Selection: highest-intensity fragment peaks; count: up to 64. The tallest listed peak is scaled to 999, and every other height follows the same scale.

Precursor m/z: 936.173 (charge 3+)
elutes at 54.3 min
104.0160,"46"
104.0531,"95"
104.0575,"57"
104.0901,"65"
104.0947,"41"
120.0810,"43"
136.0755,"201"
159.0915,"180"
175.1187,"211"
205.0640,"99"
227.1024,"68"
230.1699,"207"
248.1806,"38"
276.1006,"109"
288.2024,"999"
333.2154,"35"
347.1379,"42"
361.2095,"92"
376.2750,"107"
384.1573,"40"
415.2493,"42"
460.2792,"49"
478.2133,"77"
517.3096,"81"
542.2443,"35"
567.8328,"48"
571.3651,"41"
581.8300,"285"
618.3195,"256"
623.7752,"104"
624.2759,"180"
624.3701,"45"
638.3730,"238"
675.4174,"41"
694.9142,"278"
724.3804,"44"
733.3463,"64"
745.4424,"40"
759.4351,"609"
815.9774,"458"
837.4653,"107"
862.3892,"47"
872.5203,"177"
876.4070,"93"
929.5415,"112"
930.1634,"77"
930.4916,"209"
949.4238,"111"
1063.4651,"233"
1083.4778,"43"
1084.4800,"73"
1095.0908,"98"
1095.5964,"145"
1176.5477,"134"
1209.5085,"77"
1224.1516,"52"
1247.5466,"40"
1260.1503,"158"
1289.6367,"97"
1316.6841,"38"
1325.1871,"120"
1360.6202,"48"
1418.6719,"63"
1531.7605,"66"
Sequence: (+229.16)-MVSK(+229.16)EEILELLNSEDSQDIR
Conf.: 99%
Formula: C114[13C]8H206N28[15N]2O42S; Share of listed intensity explained: 70%; Cleavages seen: 15 of 19; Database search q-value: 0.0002; Protein: HEAT repeat domain-containing protein (DQK91_12870, A0A6P1ZFV3); Location: 1-20; Observed mass: 2805.497 Da; Order taken from the database: S3-E5, S16-D18
Matched peaks: 175.1187: y1, 288.2024: y2, 618.3195: y5, 733.3463: y6, 862.3892: y7, 949.4238: y8, 1063.4651: y9, 1176.5477: y10, 1289.6367: y11, 1418.6719: y12, 1531.7605: y13, 361.2095: b1, 460.2792: b2, 517.3096: b5^2, 581.8300: b6^2, 638.3730: b7^2, 694.9142: b8^2, 759.4351: b9^2, 815.9774: b10^2, 872.5203: b11^2, 929.5415: b12^2, 1095.0908: b15^2, 1260.1503: b18^2, 1316.6841: b19^2, 333.2154: a1, 930.1634: precursor-H2O^3, 930.4916: precursor-NH3^3, 104.0531: Imm-M, 230.1699: intact tag, 1095.5964: b15^2 isotope

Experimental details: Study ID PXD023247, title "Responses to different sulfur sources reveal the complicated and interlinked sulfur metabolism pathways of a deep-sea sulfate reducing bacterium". This one is from Oceanidesulfovibrio marinus. Experimental condition: run type: fraction series; strain: CS1; material: cells. The protease used was trypsin. MS/MS on Q Exactive Plus, fragmentation by HCD.